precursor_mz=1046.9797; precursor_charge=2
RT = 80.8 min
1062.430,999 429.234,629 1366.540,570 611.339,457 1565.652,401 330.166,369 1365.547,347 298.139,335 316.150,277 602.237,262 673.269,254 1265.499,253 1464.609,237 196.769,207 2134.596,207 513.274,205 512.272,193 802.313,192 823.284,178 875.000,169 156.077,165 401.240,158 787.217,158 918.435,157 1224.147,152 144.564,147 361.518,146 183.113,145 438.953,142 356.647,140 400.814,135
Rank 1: VSELVTVTSDPYEAC[+57.0215]QSAH [99%]
Chemical formula: C88H137N23O34S
Matched intensity: 67%
Bonds covered: 10 of 18
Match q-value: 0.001
Species: Dicentrarchus labrax
Precursor neutral mass: 2091.945 Da
Peptide ends: one end was not made by the enzyme
Peaks accounted for:
y1+: 156.077
y5+: 602.237
y6+: 673.269
y7+: 802.313
y9+: 1062.430
y12+: 1365.547
y13+: 1464.609
y14+: 1565.652
b3+: 316.150
b4+: 429.234
b3-H2O+: 298.139
b6-H2O+: 611.339
a4+: 401.240
SEL internal: 330.166
y12+ 13C: 1366.540

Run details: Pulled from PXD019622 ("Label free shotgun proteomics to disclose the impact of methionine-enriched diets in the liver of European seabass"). Organism of origin: Dicentrarchus labrax. Experimental condition: material: liver; time: 85 days of feeding. Cleavage enzyme: trypsin. Tandem mass spectra were obtained on Q Exactive.